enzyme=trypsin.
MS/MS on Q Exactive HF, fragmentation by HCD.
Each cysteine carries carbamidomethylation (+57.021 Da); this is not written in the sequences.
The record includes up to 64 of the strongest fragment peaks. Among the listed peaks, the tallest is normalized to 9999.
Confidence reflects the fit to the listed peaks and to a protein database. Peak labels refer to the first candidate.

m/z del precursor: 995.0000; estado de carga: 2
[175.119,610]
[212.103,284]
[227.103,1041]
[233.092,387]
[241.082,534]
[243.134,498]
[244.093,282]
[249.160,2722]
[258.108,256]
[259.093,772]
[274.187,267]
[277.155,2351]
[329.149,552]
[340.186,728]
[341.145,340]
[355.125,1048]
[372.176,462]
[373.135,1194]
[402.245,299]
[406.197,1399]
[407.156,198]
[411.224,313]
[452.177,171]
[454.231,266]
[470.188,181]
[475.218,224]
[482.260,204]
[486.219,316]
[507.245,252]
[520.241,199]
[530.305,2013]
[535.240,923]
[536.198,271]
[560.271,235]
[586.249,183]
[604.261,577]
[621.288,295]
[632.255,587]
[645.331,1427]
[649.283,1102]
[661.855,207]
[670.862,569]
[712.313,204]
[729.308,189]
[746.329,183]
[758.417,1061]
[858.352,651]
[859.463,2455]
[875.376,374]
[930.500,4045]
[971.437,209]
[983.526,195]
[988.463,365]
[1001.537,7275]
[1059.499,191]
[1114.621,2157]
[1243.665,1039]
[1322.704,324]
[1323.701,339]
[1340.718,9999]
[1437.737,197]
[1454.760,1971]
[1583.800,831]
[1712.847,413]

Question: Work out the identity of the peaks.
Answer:
- 175.119: y1
- 274.187: y2
- 402.245: y3
- 530.305: y4
- 645.331: y5
- 758.417: y6
- 859.463: y7
- 930.500: y8
- 1001.537: y9
- 1114.621: y10
- 1243.665: y11
- 1340.718: y12
- 670.862: y12 2+
- 1454.760: y13
- 1583.800: y14
- 1712.847: y15
- 277.155: b2
- 406.197: b3
- 535.240: b4
- 649.283: b5
- 746.329: b6
- 875.376: b7
- 988.463: b8
- 1059.499: b9
- 983.526: y9-H2O
- 1322.704: y12-H2O
- 1323.701: y12-NH3
- 661.855: y12-H2O 2+
- 1437.737: y13-NH3
- 632.255: b5-NH3
- 729.308: b6-NH3
- 858.352: b7-NH3
- 971.437: b8-NH3
- 249.160: a2
- 507.245: a4
- 621.288: a5
- 212.103: int(NP)
- 227.103: int(PE)
- 241.082: int(EE-H2O)
- 243.134: int(LE)
- 244.093: int(EN)
- 259.093: int(EE)
- 340.186: int(PEI)
- 341.145: int(ENP)
- 355.125: int(EEN-H2O)
- 372.176: int(LEE)
- 373.135: int(EEN)
- 411.224: int(PEIA)
- 454.231: int(NPEI)
- 470.188: int(EENP)
- 482.260: int(PEIAA)
- 486.219: int(LEEN)

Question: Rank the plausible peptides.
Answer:
- YLEENPEIAATIDQQVR	confident, 99%

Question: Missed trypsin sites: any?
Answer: There are none.

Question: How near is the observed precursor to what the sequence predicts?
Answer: Calculation gives m/z 994.9998, hence an error of +0.2 ppm.

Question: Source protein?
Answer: Protein RecA (recA, P74737), residues 311 to 327.